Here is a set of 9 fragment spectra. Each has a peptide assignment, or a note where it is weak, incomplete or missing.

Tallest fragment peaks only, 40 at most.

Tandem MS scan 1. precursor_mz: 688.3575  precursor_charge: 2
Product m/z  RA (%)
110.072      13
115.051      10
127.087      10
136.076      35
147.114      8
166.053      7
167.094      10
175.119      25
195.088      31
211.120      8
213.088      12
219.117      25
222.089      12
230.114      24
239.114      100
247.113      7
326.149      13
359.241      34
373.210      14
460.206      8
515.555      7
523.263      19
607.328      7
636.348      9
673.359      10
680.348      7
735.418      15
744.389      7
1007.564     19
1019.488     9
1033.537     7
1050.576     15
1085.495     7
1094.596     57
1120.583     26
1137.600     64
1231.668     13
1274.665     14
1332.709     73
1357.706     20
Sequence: THSSGK(carb)VLYNAR
Certainty: 0.85
Monoisotopic mass: 1374.7004 Da
Precursor error: +0.0 ppm
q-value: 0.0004
Neutral mass: 1374.700 Da
Fragment ions:
- 110.072: H immonium
- 136.076: Y immonium
- 175.119: y1
- 211.120: a2
- 239.114: b2
- 326.149: b3
- 523.263: y4
- 636.348: y5
- 735.418: y6
- 1033.537: y9-17
- 1050.576: y9
- 1120.583: y10-17
- 1137.600: y10
- 1274.665: y11

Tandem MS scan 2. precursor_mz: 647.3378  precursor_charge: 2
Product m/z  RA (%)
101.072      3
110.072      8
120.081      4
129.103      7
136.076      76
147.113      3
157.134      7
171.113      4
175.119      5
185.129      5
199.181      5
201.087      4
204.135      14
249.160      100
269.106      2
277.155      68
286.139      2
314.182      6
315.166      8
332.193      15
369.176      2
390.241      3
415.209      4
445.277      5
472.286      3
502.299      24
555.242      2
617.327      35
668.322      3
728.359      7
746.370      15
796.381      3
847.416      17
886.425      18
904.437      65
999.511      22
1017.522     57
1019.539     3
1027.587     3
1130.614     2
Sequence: YLLGTEN(deam)GIQGK
Certainty: 0.99
Monoisotopic mass: 1292.6612 Da
Precursor error: -0.1 ppm
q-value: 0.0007
Neutral mass: 1292.661 Da
Fragment ions:
- 101.072: Q immonium
- 129.103: y1-18
- 136.076: Y immonium
- 147.113: y1
- 171.113: int LG
- 204.135: y2
- 249.160: a2
- 277.155: b2
- 286.139: int N(deam)GI
- 314.182: y3-18
- 315.166: y3-17
- 332.193: y3
- 390.241: b3
- 415.209: y8-18^2
- 445.277: y4
- 502.299: y5
- 617.327: y6
- 728.359: y7-18
- 746.370: y7
- 847.416: y8
- 886.425: y9-18
- 904.437: y9
- 999.511: y10-18
- 1017.522: y10
- 1130.614: y11

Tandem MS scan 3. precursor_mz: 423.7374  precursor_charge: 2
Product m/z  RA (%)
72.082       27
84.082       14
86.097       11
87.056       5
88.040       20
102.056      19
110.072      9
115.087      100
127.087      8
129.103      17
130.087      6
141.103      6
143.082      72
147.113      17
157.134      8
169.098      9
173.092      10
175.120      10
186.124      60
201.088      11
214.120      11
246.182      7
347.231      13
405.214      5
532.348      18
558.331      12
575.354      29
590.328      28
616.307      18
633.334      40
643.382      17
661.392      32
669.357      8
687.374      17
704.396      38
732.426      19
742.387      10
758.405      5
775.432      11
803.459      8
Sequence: AAEGK(carb)TVK
Certainty: 0.90
Monoisotopic mass: 845.4607 Da
Precursor error: -0.5 ppm
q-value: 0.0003
Neutral mass: 845.460 Da
Fragment ions:
- 72.082: V immonium
- 84.082: K-17 immonium
- 102.056: E immonium
- 115.087: a2
- 129.103: y1-18
- 130.087: y1-17
- 143.082: b2
- 147.113: y1
- 173.092: int AE-28
- 201.088: int AE
- 246.182: y2
- 347.231: y3
- 558.331: y5-17
- 575.354: y5
- 687.374: y6-17
- 704.396: y6
- 758.405: y7-17
- 775.432: y7

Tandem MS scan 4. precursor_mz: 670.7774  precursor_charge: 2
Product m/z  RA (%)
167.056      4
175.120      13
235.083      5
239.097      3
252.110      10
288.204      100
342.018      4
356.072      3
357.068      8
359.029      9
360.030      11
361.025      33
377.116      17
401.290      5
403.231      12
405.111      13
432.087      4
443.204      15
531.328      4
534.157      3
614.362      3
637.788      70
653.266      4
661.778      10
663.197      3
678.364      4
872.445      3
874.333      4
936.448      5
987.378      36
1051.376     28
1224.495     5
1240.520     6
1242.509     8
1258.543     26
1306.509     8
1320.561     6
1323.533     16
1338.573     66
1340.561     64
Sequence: NHEEEM(ox)KDLR, carrying an aluminium ion in place of three protons (+23.958 Da) at an undetermined site
Certainty: 0.90
Neutral mass: 1339.540 Da
Fragment ions:
- 175.120: y1
- 235.083: b2-17
- 252.110: b2
- 288.204: y2
- 377.116: a3
- 403.231: y3
- 405.111: b3
- 531.328: y4
- 534.157: b4
- 614.362: y5-64
- 661.778: parent-18^2
- 663.197: b5
- 678.364: y5
- 872.445: y7-64
- 874.333: b7-64
- 936.448: y7
- 1340.561: parent

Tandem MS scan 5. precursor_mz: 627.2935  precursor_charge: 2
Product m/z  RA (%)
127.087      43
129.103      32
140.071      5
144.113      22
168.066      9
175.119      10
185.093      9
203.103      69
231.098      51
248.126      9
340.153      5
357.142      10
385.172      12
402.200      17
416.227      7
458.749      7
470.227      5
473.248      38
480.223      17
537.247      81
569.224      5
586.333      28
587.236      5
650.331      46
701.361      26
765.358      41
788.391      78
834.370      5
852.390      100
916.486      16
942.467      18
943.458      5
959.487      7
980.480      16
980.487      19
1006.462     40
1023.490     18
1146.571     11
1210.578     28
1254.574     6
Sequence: TEK(carb)SDLGGTM(ox)R
Certainty: 0.90
Monoisotopic mass: 1252.5718 Da
Precursor error: +0.5 ppm
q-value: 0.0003
Neutral mass: 1252.572 Da
Fragment ions:
- 175.119: y1
- 203.103: a2
- 231.098: b2
- 385.172: b3-17
- 402.200: b3
- 416.227: y4-64
- 473.248: y5-64
- 480.223: y4
- 537.247: y5
- 586.333: y6-64
- 587.236: b5-17
- 650.331: y6
- 701.361: y7-64
- 765.358: y7
- 788.391: y8-64
- 852.390: y8
- 959.487: y9-64
- 1006.462: y9-17
- 1023.490: y9

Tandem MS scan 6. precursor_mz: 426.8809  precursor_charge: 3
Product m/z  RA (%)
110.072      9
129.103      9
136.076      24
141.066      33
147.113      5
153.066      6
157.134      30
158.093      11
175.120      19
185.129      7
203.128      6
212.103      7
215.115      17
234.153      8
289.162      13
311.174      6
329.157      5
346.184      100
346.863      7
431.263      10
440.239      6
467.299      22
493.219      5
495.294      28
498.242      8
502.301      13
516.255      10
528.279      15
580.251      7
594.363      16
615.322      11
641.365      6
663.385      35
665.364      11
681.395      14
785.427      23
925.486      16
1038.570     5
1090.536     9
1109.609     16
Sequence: (cam)-ALGMAVVSM(ox)GGGR
Certainty: 0.30
Neutral mass: 1277.621 Da
Fragment ions:
- 158.093: y1-17
- 175.120: y1
- 215.115: y2-17
- 289.162: y3
- 329.157: y4-17
- 346.184: y4
- 493.219: y5
- 516.255: y6-64
- 580.251: y6
- 615.322: y7-64
- 785.427: y9-64

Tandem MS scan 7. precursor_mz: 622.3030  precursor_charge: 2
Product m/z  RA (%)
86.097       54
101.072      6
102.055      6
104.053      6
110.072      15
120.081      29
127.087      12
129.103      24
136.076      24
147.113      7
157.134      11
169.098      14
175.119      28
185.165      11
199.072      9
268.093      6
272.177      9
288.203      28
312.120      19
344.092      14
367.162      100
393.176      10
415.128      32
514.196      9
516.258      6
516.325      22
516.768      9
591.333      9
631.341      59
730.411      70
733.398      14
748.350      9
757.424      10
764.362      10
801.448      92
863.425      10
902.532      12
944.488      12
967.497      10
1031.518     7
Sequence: VD(-h2o)DMAVDLVER
Certainty: 0.45
Next best: VDD(-h2o)MAVDLVER (0.45)
Too few site-determining ions to place the modification firmly.
Neutral mass: 1242.591 Da
Fragment ions, assuming the first:
- 86.097: L/I immonium
- 102.055: E immonium
- 104.053: M immonium
- 169.098: a2
- 175.119: y1
- 312.120: b3
- 344.092: int D(-h2o)DM
- 415.128: int D(-h2o)DMA
- 514.196: b5
- 631.341: y5
- 730.411: y6
- 801.448: y7

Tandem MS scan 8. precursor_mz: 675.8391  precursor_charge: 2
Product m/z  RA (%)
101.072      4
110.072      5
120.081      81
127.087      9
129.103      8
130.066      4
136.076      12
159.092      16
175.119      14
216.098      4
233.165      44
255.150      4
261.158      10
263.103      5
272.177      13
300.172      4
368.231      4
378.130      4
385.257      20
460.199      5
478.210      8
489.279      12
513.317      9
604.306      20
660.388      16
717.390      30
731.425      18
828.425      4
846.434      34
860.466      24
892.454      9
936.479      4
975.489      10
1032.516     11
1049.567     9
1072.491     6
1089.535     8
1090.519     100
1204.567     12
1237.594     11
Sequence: LFN(deam)DEAFQPLR
Certainty: 0.99
Monoisotopic mass: 1349.6616 Da
Precursor error: +1.5 ppm
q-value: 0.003
Neutral mass: 1349.664 Da
Fragment ions:
- 101.072: Q immonium
- 120.081: F immonium
- 175.119: y1
- 233.165: a2
- 261.158: b2
- 263.103: int FN(deam)
- 368.231: y3-17
- 378.130: int FN(deam)D
- 385.257: y3
- 513.317: y4
- 660.388: y5
- 731.425: y6
- 860.466: y7
- 975.489: y8
- 1090.519: y9
- 1237.594: y10

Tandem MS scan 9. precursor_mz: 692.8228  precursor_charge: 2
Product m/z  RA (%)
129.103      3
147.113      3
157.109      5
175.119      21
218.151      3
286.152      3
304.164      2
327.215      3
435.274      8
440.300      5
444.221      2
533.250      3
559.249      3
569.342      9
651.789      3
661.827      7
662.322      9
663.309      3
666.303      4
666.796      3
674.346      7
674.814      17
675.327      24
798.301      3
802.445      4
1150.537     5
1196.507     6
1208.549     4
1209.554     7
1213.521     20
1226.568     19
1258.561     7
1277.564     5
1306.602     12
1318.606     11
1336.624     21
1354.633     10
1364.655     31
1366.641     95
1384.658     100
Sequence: RAVIESENSAER with an aluminium ion in place of three protons (+23.958 Da); the site is not settled
Certainty: 0.40
Neutral mass: 1383.631 Da
Fragment ions:
- 157.109: y1-18
- 175.119: y1
- 286.152: y2-18
- 304.164: y2
- 327.215: b3
- 440.300: b4
- 444.221: y4-18
- 559.249: y5-17
- 569.342: b5
- 798.301: y7-18

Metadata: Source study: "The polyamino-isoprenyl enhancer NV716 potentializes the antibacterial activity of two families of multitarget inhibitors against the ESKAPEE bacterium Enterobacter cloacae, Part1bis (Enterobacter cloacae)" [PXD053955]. The sample material stems from Enterobacter cloacae. The study tests whether the membrane-permeabilizing enhancer NV716 lets oxadiazolone (OX) and cyclipostin/cyclophostin (CyC) inhibitors act on Enterobacter cloacae. It identifies their protein targets by click-chemistry activity-based protein profiling. Cultures were treated with alkyne probes iBPyneOX or CyC32yne plus NV716, or DMSO plus NV716 as the control. Biotin-clicked proteins were enriched on streptavidin and compared by label-free quantification. The proteins underwent trypsin digestion. Data were collected on Q Exactive Plus. Processing: isotope clusters collapsed and converted to charge 1; other peaks left as measured.